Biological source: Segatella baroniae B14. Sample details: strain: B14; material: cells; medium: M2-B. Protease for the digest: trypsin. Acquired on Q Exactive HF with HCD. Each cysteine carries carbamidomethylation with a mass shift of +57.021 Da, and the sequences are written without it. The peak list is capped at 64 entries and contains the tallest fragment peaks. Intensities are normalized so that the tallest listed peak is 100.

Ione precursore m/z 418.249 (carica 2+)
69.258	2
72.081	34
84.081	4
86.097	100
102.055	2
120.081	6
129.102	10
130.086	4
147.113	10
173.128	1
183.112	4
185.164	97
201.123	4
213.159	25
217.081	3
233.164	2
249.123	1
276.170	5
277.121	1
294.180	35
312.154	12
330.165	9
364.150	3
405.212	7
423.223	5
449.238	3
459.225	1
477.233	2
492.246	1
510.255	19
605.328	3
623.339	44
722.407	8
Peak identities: y1+ 147.11, y2+ 294.18, y3+ 423.22, y4+ 510.26, y5+ 623.34, y6+ 722.41, b2+ 213.16, y1-H2O+ 129.10, y1-NH3+ 130.09, y2-H2O+ 276.17, y3-H2O+ 405.21, y4-H2O+ 492.25, y5-H2O+ 605.33, a2+ 185.16, internal-LS-CO 173.13, internal-LS-H2O 183.11, internal-LS 201.12, internal-SE 217.08, internal-LSE-H2O 312.15, internal-LSE 330.17, internal-SEF 364.15, internal-LSEF 477.23, immonium V 72.08, immonium K-NH3 84.08, immonium L/I 86.10, immonium E 102.06, immonium F 120.08
Rank 1: LVLSEFK (99%)
PTMs: none | Chemical formula: C40H66N8O11 | Calculated mass: 834.4851 Da | Backbone bonds with an ion: 6 of 6 | Species: Segatella baroniae | Neutral mass: 834.483 Da